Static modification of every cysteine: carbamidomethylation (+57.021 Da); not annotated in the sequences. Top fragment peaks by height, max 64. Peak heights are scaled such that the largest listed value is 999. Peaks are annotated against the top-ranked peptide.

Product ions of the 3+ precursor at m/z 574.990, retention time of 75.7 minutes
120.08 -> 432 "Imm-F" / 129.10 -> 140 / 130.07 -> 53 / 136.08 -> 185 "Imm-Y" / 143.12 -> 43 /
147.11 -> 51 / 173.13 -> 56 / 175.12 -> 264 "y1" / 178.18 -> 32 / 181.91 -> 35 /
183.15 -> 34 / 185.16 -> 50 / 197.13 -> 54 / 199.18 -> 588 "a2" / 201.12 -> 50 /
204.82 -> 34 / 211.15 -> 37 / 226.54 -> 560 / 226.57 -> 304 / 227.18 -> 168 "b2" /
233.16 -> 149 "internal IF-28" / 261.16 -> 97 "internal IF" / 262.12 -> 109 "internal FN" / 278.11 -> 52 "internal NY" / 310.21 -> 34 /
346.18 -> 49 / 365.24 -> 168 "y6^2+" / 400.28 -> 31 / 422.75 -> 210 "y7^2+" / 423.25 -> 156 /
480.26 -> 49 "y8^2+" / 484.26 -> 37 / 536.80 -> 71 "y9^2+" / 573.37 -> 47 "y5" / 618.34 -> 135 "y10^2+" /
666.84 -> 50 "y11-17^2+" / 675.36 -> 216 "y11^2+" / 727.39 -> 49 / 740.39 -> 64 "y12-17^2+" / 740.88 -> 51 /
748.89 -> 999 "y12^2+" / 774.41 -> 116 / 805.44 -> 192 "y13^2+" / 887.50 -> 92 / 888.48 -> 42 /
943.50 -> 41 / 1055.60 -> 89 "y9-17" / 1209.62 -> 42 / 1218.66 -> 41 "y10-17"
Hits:
1. IIFNYIDDRTAIIR (99%)
Modified residues: none; Chemical formula: C79H127N21O22; Intensity explained: 66%; Bonds covered: 10 of 13; From protein: Chemotaxis protein (CBS1_00680, A0ABX5QQ50); Organism: Fervidobacterium changbaicum; Measured neutral mass: 1721.948 Da; Order not shown by the fragments: T10-I13

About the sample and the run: The sample was sourced from Fervidobacterium changbaicum. Sample details: strain: CBS-1; genome: CP026721. Protein cleavage by trypsin. The measurements were made on Orbitrap Exploris 480.